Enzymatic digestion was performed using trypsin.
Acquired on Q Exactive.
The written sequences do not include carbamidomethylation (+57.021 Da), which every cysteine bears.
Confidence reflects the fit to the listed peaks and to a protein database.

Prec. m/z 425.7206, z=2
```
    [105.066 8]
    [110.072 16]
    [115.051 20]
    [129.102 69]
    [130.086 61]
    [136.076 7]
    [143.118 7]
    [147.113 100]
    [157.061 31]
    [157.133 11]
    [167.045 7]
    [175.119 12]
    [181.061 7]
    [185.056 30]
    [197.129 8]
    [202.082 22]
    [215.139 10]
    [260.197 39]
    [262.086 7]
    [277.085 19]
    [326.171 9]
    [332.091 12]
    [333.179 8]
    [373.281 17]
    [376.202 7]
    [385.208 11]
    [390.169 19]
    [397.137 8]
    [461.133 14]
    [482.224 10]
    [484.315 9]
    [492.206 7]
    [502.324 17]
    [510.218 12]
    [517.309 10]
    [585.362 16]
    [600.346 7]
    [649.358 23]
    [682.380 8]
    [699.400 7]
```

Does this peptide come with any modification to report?
Yes. Modification entry: oxidation on M3.

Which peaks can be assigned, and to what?
147.113  y1
260.197  y2
373.281  y3
502.324  y4
649.358  y5
202.082  b2
129.102  y1-H2O
130.086  y1-NH3
484.315  y4-H2O
585.362  y5-CH4SO
699.400  y6-CH4SO
185.056  b2-NH3
332.091  b3-NH3
461.133  b4-NH3
262.086  internal NM(ox)
277.085  internal M(ox)E
390.169  internal M(ox)EL

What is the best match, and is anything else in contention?
SNM(ox)ELLK
How sure: 0.99

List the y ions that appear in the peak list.
y1, y2, y3, y4 and y5.

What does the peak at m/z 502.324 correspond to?
At m/z 502.324: y4, corresponding to the last 4 residues (ELLK), charge 1+.